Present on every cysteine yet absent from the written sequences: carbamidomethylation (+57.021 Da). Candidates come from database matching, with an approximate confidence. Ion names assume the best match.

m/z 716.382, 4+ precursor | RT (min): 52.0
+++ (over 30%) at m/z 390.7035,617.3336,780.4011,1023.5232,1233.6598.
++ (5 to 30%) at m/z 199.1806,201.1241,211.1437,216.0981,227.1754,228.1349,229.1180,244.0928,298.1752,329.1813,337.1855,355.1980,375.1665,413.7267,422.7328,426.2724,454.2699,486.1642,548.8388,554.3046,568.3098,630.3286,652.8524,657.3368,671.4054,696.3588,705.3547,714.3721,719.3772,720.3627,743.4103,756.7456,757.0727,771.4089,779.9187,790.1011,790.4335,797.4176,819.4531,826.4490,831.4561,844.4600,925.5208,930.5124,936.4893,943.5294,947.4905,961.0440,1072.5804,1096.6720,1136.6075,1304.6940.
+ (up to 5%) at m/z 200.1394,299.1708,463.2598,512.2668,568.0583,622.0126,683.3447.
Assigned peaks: y4 = 554.3046, y5 +E = 683.3447, y6 +P = 780.4011, y6^2+ = 390.7035, y8 +GV = 936.4893, y9 +S = 1023.5232, y9^2+ = 512.2668, y10 +I = 1136.6075, y11 +P = 1233.6598, y11^2+ = 617.3336, y12 +A = 1304.6940, y12^2+ = 652.8524, b5 = 630.3286, b6 +I = 743.4103, b7 +T = 844.4600, b7^2+ = 422.7328, b8 +V = 943.5294, b9 +E = 1072.5804, b14^2+ = 779.9187, b7-H2O = 826.4490, b7-H2O^2+ = 413.7267, b8-H2O = 925.5208, b8-H2O^2+ = 463.2598, b12-H2O^2+ = 657.3368, int(LI-CO) = 199.1806, int(NL-CO) = 200.1394, int(TV) = 201.1241, int(PI) = 211.1437, int(TN) = 216.0981, int(LI) = 227.1754, int(NL) = 228.1349, int(VE) = 229.1180, int(PIS) = 298.1752, int(NLA) = 299.1708, int(TNL) = 329.1813, int(PISG) = 355.1980, int(PISGV) = 454.2699
Likeliest peptide: KMQELITVEGTTNLAPISGVPEEHIR - 0.99
Chemical formula: C124H208N34O41S; Monoisotopic mass: 2861.4957 Da; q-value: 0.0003; Organism: Psylliodes chrysocephalus

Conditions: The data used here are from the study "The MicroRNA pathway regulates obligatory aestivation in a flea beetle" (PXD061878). Organism of origin: Psylliodes chrysocephalus. Sample details: material: whole body, adult females (pool of 4). Digest: trypsin. Spectra were recorded on Q Exactive using HCD fragmentation.